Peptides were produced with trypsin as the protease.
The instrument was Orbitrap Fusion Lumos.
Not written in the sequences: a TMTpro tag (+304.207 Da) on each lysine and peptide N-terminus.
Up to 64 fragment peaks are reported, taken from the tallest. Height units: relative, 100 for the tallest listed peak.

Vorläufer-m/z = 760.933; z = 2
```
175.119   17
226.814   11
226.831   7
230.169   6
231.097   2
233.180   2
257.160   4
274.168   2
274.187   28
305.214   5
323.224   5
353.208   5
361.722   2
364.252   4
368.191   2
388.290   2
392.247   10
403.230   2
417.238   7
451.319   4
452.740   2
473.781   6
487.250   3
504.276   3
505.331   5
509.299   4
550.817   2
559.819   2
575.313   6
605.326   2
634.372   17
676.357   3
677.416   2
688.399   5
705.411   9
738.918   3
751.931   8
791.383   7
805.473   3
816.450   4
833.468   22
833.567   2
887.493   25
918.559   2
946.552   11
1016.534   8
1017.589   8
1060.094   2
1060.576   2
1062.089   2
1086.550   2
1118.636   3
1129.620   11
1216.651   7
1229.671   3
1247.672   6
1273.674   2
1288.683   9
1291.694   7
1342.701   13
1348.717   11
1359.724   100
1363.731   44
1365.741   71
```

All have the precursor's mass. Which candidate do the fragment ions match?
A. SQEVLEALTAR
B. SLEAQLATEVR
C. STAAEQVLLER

B, namely SLEAQLATEVR. Tally of matched b and y ions: 3 for A, 19 for B and 4 for C.

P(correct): 0.99
Assignments: y1 (175.119), y2-NH3 (257.160), y2 (274.187), tag ion (305.214), a1 (364.252), b1 (392.247), y3 (403.230), y4-NH3 (487.250), y4 (504.276), b2 (505.331), y5 (575.313), b3 (634.372), a4 (677.416), y6 (688.399), b4 (705.411), precursor-H2O++ (751.931), a5 (805.473), y7 (816.450), b5 (833.468), y8 (887.493), a6 (918.559), b6 (946.552), y9 (1016.534), b7 (1017.589), b8 (1118.636), y10 (1129.620), b9-H2O (1229.671), b9 (1247.672)